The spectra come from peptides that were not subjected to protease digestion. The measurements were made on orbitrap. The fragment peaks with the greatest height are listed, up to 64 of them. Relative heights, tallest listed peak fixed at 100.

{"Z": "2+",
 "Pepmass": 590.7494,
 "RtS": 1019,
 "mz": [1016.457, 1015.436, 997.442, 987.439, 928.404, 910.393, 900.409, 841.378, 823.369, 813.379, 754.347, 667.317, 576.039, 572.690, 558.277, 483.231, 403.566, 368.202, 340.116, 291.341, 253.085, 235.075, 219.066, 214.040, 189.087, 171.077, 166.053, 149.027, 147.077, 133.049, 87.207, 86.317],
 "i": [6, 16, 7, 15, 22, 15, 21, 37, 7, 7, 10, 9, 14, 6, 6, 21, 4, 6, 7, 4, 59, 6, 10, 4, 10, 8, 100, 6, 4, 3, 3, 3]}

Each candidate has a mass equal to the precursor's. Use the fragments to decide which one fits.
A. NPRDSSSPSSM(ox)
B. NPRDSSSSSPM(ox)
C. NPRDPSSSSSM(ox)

C, peptide NPRDPSSSSSM(ox). Matched b and y ion counts: 8 for A, 4 for B and 10 for C.

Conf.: almost certain
Matched peaks: {"166.053": "y1", "189.087": "y2-CH4SO", "235.075": "y2-H2O", "253.085": "y2", "340.116": "y3", "368.202": "b3", "483.231": "b4", "667.317": "b6", "754.347": "b7", "813.379": "a8", "823.369": "b8-H2O", "841.378": "b8", "900.409": "a9", "910.393": "b9-H2O", "928.404": "b9", "997.442": "b10-H2O", "1015.436": "b10"}